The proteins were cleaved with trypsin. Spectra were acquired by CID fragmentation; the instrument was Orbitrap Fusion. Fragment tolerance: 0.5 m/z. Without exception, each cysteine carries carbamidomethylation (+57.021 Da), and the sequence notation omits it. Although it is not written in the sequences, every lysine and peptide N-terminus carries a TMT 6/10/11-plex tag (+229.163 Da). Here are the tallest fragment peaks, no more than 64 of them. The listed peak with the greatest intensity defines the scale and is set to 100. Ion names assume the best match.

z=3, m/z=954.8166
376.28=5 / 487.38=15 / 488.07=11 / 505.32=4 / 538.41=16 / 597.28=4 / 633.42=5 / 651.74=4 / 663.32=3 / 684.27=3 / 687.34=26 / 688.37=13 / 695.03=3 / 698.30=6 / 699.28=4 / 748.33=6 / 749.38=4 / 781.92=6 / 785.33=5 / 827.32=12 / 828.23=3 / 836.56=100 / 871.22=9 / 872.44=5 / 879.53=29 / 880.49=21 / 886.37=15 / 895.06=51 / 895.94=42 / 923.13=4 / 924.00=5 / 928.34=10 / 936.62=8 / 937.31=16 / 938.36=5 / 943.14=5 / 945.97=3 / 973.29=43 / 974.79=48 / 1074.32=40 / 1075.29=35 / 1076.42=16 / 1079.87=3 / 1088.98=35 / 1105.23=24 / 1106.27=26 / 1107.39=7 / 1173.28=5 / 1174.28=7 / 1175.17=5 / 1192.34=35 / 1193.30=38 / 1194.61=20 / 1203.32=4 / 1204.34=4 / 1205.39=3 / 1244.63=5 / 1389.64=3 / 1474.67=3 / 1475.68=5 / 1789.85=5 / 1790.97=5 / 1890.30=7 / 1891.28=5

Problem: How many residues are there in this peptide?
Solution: Residues: 23.

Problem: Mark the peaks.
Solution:
748.33: y4
973.29: y6
487.38: y6++
1074.32: y7
879.53: y14++
1088.98: y18++
687.34: b5
871.22: b7
1105.23: b9
1192.34: b10
895.06: b16++
488.07: y2-NH3
1174.28: b10-H2O
836.56: b15-H2O++
1106.27: b20-H2O++
827.32: y13-NH3++ or y13-H2O++
886.37: b16-NH3++ or b16-H2O++
688.37: b5 M+1
1175.17: b10-H2O M+1

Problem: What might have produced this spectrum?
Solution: QGGSQPSSFSPGQSQVTPQDQEK (0.99)

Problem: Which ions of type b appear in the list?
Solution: b5, b7, b9, b10 and b16.